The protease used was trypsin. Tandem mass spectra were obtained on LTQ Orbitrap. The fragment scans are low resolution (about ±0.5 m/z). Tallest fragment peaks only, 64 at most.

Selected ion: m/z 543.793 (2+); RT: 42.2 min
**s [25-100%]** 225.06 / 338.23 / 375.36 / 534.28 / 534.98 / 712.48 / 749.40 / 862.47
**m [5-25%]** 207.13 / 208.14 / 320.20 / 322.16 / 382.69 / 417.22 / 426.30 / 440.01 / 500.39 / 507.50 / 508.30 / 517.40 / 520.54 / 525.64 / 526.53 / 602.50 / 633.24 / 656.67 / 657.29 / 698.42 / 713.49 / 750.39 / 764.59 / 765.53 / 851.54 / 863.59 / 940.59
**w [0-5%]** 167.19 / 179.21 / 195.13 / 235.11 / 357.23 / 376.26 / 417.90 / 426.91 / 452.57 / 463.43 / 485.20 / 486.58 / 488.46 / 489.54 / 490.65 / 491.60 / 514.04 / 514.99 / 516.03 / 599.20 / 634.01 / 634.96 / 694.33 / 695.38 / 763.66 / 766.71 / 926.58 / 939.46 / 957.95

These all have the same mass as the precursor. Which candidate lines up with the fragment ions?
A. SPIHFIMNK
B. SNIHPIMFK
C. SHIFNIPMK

Best fit: C
Matched ions (b and y): 3 for A, 4 for B and 12 for C.

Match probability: 0.99
Peak labels: b2-H2O at 207.13 | b2 at 225.06 | b3-H2O at 320.20 | b3 at 338.23 | y3-H2O at 357.23 | y3 or y6++ at 375.36 | b4 at 485.20 | y4 at 488.46 | y8++ at 500.39 | prec-H2O++ at 534.98 | b5 at 599.20 | y5 at 602.50 | b6-H2O at 694.33 | b6-NH3 at 695.38 | b6 at 712.48 | b6 13C at 713.49 | y6 at 749.40 | y6 13C at 750.39 | y7 at 862.47 | y7 13C at 863.59 | b8 at 940.59